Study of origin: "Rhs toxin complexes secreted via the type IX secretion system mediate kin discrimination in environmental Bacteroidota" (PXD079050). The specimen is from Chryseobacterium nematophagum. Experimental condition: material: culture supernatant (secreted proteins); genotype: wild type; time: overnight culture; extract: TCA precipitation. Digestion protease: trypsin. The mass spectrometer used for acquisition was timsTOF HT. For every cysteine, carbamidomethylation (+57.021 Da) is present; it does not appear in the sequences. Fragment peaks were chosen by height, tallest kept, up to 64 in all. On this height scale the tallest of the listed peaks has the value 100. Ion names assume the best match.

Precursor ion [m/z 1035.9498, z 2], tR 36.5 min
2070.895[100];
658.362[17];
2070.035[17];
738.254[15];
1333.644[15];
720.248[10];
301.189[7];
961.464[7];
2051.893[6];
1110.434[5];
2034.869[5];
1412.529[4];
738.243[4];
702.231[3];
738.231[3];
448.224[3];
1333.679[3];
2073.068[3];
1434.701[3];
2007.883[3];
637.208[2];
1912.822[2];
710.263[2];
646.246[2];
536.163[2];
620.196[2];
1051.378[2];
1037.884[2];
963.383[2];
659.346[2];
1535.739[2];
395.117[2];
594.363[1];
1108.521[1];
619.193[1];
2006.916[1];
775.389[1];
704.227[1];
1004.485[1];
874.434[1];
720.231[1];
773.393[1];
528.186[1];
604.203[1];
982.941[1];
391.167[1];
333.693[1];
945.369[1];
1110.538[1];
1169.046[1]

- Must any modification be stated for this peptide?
  The answer is yes: oxidation on M16.

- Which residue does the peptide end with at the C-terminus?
  Lysine (K)

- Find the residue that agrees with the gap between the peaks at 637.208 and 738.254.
  The peaks are 101.046 apart, matching threonine (T) with residue mass 101.048.

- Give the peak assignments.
  y3 = 301.189, y4 = 448.224, b5 = 536.163, y6-CH4SO = 594.363, b6-H2O = 619.193, b6 = 637.208, y6 = 658.362, a7 = 710.263, b7-H2O = 720.248, b7 = 738.254, y7 = 773.393, y8 = 874.434, b9-H2O = 945.369, y9 = 961.464, b9 = 963.383, y10 = 1108.521, b10 = 1110.434, y12 = 1333.644, y13 = 1434.701, y14 = 1535.739, y17 = 1912.822, parent = 2070.895

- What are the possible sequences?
  ASCGCTTPQFSTDPIM[Oxidation]PGK [almost certain, 99%]

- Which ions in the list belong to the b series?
  b5, b6, b7, b9 and b10.

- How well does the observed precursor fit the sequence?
  The calculated m/z equals 1035.9501; accordingly, the error equals -0.3 ppm.

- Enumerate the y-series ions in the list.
  y3, y4, y6, y7, y8, y9, y10, y12, y13, y14 and y17.